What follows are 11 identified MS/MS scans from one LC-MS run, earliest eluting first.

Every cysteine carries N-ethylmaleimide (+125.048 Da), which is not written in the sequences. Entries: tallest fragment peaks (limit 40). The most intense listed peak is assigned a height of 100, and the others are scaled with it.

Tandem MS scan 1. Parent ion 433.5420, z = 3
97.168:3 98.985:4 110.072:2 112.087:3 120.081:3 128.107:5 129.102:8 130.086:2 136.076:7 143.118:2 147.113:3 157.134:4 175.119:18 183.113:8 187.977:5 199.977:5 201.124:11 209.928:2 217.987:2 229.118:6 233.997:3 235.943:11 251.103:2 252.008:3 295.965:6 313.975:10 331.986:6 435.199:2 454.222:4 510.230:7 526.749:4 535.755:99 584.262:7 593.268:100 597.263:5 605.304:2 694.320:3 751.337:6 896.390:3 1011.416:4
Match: LDYRGPSGYDR
Confidence: 99%
Fragment ions: y10++ (593.268), y9++ (535.755), y1 (175.119), a2 (201.124), immonium Y (136.076), y4 (510.230), y10-H2O++ (584.262), b2 (229.118), y7 (751.337), y5 (597.263), y8++ (454.222), y9-H2O++ (526.749), y6 (694.320), immonium R-NH3 (112.087), b5 (605.304), y3-H2O (435.199)

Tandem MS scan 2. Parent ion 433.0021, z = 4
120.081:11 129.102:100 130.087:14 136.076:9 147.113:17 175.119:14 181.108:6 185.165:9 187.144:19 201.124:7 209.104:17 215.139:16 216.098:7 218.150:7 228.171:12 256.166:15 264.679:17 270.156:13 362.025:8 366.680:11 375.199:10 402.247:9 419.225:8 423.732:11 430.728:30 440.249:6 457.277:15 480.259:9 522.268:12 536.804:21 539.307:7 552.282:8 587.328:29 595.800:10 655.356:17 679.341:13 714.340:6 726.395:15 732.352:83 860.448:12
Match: LKTNVTLVKPTDNSAK
Confidence: 99%
Fragment ions: y1-H2O (129.102), y7 (732.352), y8++ (430.728), y11++ (587.328), y10++ (536.804), int TL-CO (187.144), y1 (147.113), int TL (215.139), b4 (457.277), y1-NH3 (130.087), int VK (228.171), y8 (860.448), y7++ (366.680), y9++ (480.259), y4 (419.225), int TN (216.098), y15+++ (539.307), y2 (218.150), y2-NH3 (201.124), y7-H2O (714.340), b4-NH3 (440.249)

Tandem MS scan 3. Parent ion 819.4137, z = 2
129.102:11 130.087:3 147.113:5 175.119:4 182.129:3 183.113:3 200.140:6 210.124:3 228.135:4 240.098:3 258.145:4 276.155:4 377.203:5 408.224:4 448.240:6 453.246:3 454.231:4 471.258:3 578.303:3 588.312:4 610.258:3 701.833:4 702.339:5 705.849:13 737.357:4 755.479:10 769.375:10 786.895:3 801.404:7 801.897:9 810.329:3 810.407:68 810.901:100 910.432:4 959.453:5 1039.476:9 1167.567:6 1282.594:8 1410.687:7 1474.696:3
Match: QVKDKEFWEATEK
Confidence: 99%
Fragment ions: precursor-NH3++ (810.901), precursor-H2O++ (810.407), y11++ (705.849), y1-H2O (129.102), y8 (1039.476), y10 (1282.594), y11 (1410.687), y4 (448.240), a2 (200.140), y9 (1167.567), y1 (147.113), y3 (377.203), y7 (910.432), y2-H2O (258.145), b12-H2O++ (737.357), b4-NH3 (454.231), y2 (276.155), b2 (228.135), b2-H2O (210.124), b4-H2O (453.246), b4 (471.258), y1-NH3 (130.087), b12-NH3 (1474.696)

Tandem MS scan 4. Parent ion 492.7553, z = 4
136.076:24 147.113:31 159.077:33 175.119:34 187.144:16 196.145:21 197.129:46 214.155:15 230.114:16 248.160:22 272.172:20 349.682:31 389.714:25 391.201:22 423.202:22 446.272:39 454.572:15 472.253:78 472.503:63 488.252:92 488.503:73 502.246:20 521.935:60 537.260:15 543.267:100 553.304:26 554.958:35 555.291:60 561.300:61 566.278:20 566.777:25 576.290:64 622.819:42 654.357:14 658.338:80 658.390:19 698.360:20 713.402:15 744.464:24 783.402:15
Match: QLVSRPDVVEM(ox)HDVTAR
Confidence: 99%
Fragment ions: y14+++ (543.267), precursor-H2O++++ (488.252), precursor-NH3++++ (488.503), y15+++ (576.290), y5 (561.300), y4 (446.272), y1 (175.119), y6++ (349.682), b10-H2O++ (553.304), b7-H2O++ (389.714), y7-CH4SO++ (391.201), y7++ (423.202), y6 (698.360), y9++ (537.260), a2 (214.155)

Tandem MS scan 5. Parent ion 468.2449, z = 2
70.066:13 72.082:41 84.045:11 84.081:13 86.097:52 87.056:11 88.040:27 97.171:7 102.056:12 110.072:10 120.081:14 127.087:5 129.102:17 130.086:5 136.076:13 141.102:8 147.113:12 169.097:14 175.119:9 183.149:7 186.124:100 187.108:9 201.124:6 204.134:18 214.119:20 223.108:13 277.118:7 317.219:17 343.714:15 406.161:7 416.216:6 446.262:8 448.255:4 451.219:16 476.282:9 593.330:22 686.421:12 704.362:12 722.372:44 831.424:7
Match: NVEFEIGK
Confidence: 99%
Fragment ions: a2 (186.124), immonium L/I (86.097), y6 (722.372), immonium V (72.082), y5 (593.330), b2 (214.119), y2 (204.134), y3 (317.219), y1-H2O (129.102), immonium F (120.081), immonium K-NH3 (84.081), y6-H2O (704.362), immonium E (102.056), y1 (147.113), a1 (87.056), immonium E-H2O (84.045), y2-NH3 (187.108), y4 (446.262), int EFE (406.161), int EF (277.118), y1-NH3 (130.086)

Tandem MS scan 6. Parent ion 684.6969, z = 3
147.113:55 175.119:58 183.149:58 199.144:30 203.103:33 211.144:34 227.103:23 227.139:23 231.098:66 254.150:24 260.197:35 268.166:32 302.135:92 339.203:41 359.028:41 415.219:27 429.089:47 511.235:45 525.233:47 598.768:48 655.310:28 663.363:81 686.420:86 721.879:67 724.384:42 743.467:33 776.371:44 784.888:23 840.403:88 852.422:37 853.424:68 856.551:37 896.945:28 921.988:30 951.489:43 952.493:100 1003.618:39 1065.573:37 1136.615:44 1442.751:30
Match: IHDRDM(ox)QHFILEQILK
Confidence: 90%
Fragment ions: b13++ (840.403), precursor-CH4SO+++ (663.363), y1 (147.113), b9++ (598.768), b8++ (525.233), b12++ (776.371), y8 (1003.618), y7 (856.551), y2 (260.197), y6 (743.467), b14++ (896.945), b10++ (655.310)

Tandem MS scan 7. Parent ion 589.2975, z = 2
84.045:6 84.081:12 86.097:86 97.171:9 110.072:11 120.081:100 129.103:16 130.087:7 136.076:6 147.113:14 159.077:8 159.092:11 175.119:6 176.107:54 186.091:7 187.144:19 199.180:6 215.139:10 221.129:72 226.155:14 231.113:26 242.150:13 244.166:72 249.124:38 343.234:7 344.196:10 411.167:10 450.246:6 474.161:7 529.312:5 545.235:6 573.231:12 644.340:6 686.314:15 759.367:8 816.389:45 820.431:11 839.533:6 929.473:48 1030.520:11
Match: FTLGDDWVPK
Confidence: 99%
Fragment ions: immonium F (120.081), immonium L/I (86.097), a2 (221.129), y2 (244.166), y8 (929.473), y7 (816.389), b2 (249.124), b2-H2O (231.113), int TL-CO (187.144), y1-H2O (129.103), y1 (147.113), y2-H2O (226.155), immonium K-NH3 (84.081), y9 (1030.520), immonium W (159.092), int TL (215.139), b3-H2O (344.196), y6 (759.367), y1-NH3 (130.087), int GDDW (474.161), y3 (343.234), y5 (644.340), y4 (529.312)

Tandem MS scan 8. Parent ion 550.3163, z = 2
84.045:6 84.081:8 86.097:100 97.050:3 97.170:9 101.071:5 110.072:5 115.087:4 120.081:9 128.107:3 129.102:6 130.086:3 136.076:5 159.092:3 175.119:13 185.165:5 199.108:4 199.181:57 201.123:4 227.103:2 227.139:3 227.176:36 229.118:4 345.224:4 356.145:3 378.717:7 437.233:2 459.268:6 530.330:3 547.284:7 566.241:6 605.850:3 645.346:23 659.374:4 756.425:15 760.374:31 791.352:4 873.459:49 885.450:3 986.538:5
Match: LLIDWNAVR
Confidence: 99%
Fragment ions: immonium L/I (86.097), a2 (199.181), y7 (873.459), b2 (227.176), y6 (760.374), y5 (645.346), y1 (175.119), y4 (459.268), y8 (986.538), y3 (345.224), int ID-CO (201.123), int ID (229.118), immonium W (159.092), y7++ (437.233)

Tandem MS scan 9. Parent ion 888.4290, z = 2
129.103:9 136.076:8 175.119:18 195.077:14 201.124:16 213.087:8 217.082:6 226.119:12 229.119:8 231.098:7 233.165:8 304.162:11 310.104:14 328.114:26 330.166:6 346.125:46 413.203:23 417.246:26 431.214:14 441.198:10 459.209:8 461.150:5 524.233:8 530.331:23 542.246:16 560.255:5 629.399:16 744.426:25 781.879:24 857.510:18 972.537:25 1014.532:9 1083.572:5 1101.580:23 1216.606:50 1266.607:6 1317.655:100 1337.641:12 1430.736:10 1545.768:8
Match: ETDITDEDIDVILER
Confidence: 99%
Fragment ions: y11 (1317.655), y10 (1216.606), b3 (346.125), b3-H2O (328.114), y3 (417.246), y8 (972.537), y6 (744.426), y9 (1101.580), y4 (530.331), y1 (175.119), y7 (857.510), b5-H2O (542.246), int DI-CO (201.124), y5 (629.399), a4 (431.214), y2 (304.162), b4-H2O (441.198), y12 (1430.736), int DI (229.119), y13 (1545.768), b2-H2O (213.087), b4 (459.209), b2 (231.098), int TDI (330.166), int TD (217.082), y9-H2O (1083.572), b5 (560.255), int TDED (461.150)

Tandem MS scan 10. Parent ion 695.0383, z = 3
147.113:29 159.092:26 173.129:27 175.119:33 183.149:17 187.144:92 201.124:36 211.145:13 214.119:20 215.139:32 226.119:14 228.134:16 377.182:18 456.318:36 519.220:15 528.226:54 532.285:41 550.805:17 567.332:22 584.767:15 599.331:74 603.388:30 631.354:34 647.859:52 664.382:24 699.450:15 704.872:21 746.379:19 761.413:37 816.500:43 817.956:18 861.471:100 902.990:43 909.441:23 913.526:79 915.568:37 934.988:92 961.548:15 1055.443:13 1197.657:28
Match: TLM(ox)SILRPFVYDVGAQTR
Confidence: 99%
Fragment ions: y15++ (861.471), y16++ (934.988), a2 (187.144), y16-CH4SO++ (902.990), y5 (532.285), y13++ (761.413), y6 (631.354), y1 (175.119), b2 (215.139), y8 (909.441), y12++ (704.872), y7 (746.379), y14++ (817.956), int VGA (228.134)

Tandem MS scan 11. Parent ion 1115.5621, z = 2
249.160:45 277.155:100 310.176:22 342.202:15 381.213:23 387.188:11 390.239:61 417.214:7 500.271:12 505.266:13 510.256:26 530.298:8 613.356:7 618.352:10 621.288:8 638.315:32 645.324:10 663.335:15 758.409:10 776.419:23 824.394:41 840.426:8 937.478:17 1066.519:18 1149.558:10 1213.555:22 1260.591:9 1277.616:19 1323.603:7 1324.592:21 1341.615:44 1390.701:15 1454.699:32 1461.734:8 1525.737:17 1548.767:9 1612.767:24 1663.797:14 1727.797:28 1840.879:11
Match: LYLLDSAIQM(ox)ELWQEAYK
Confidence: 99%
Fragment ions: b2 (277.155), b3 (390.239), a2 (249.160), y10 (1341.615), y6 (824.394), y11 (1454.699), y5 (638.315), y14 (1727.797), y4 (510.256), y13 (1612.767), y3 (381.213), b7 (776.419), y9 (1213.555), y2 (310.176), y10-NH3 (1324.592), y10-CH4SO (1277.616), y8 (1066.519), y7 (937.478), y12 (1525.737), int LLD (342.202), y11-CH4SO (1390.701), y14-CH4SO (1663.797), int YLLD (505.266), int LDSA (387.188), y15 (1840.879), b7-H2O (758.409), b5 (618.352), y9-CH4SO (1149.558), y13-CH4SO (1548.767), y5-NH3 (621.288), y12-CH4SO (1461.734), y10-H2O (1323.603)

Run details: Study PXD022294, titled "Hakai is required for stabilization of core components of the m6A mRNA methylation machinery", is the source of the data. Species sampled: Drosophila melanogaster. Sample conditions: strain: S2R+; material: cells; genotype: control knockdown (lacZ dsRNA). Peptides were produced with trypsin as the protease. Instrument: Q Exactive Plus; fragmentation: HCD.